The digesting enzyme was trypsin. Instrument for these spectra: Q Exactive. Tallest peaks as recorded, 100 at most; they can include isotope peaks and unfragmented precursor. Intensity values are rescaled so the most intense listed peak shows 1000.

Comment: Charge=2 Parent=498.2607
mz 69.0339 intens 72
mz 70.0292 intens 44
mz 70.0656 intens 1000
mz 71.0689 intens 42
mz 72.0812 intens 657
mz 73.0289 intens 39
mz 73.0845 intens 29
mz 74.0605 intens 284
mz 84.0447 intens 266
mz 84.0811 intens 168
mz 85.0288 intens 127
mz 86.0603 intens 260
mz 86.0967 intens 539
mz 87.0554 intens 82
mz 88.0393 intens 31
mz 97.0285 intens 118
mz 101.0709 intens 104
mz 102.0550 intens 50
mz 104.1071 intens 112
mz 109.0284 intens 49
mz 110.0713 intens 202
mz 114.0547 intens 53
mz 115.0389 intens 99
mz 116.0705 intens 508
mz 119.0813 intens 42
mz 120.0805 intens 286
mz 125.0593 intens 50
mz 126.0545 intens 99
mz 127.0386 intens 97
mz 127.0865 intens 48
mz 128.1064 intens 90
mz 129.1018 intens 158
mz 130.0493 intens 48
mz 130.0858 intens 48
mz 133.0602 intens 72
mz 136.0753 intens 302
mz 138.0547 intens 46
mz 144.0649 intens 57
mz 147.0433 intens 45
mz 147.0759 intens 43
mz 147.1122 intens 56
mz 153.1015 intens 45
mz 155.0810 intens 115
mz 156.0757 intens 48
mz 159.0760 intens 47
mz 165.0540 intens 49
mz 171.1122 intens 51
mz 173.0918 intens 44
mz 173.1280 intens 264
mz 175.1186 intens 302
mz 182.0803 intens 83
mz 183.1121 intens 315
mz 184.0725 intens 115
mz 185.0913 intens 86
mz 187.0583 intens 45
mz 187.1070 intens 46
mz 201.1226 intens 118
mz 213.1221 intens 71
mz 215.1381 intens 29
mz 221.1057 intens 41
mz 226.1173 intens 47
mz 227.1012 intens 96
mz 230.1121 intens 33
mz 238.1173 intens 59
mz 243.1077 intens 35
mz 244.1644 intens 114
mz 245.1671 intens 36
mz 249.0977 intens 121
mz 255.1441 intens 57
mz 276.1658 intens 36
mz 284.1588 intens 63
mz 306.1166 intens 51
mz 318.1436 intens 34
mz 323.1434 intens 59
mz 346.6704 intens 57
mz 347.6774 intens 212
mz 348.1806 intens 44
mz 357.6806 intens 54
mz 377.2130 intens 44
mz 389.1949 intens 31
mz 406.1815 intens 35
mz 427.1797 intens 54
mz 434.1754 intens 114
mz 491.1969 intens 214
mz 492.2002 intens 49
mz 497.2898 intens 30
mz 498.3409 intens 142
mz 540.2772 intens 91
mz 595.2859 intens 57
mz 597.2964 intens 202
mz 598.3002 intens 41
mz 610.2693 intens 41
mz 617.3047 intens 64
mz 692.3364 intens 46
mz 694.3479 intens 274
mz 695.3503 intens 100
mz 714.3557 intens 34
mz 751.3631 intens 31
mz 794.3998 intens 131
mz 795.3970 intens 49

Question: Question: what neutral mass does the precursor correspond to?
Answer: Subtract 1.00728 from the m/z and multiply the result by 2: 994.507 Da.

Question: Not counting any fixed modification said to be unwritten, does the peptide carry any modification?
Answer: Modifications to report: none.

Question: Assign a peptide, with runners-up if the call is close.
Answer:
- VTTPGYTTR (99%)

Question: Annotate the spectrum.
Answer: 70.0656 [imm. P], 71.0689 [imm. P isotope], 72.0812 [imm. V], 73.0845 [imm. V isotope], 74.0605 [imm. T], 136.0753 [imm. Y], 173.1280 [a2], 175.1186 [y1], 183.1121 [b2-H2O], 201.1226 [b2], 276.1658 [y2], 284.1588 [b3-H2O], 318.1436 [PGY internal], 347.6774 [y6++], 348.1806 [y6++ isotope], 377.2130 [y3], 389.1949 [y7-H2O++], 540.2772 [y4], 597.2964 [y5], 598.3002 [y5 isotope], 694.3479 [y6], 695.3503 [y6 isotope]

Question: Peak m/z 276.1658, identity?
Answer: The peak at m/z 276.1658 is assigned to y2, which represents the last 2 residues (TR), charge 1+.